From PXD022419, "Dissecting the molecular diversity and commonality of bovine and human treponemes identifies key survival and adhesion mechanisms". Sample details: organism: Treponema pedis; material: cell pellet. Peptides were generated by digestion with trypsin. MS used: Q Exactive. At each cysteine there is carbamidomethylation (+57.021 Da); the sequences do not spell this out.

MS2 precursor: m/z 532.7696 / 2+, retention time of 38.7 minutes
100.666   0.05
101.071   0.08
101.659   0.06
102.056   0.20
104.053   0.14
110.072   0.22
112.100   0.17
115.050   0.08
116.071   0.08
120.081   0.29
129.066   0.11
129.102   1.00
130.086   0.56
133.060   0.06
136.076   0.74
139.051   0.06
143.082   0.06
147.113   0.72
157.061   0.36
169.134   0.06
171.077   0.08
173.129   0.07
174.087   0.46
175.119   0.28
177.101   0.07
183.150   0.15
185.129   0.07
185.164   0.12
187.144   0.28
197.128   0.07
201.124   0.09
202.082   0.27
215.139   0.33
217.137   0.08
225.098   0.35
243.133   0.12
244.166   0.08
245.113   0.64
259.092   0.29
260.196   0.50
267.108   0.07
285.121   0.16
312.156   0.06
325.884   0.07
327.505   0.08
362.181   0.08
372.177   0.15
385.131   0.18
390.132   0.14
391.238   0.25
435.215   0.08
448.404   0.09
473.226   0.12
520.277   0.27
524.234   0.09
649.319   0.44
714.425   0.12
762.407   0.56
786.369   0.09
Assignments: y1 +K = 147.113 | y2 +I = 260.196 | y3 +M = 391.238 | y4 +E = 520.277 | y5 +E = 649.319 | y6 +L = 762.407 | b2 +NS = 202.082 | y1-H2O = 129.102 | y1-NH3 = 130.086 | b3-H2O = 285.121 | a2 = 174.087 | LEE internal = 372.177 | EEM internal = 390.132 | TLEE internal = 473.226 | Imm-E = 102.056 | Imm-M = 104.053
Call: NSTLEEMIK 0.99
Elemental formula: C44H77N11O17S
Precursor mass error: +2.5 ppm
Share of listed intensity explained: 47%
Backbone bonds with an ion: 7 of 8
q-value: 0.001
Stretches of unproven order: N1-S2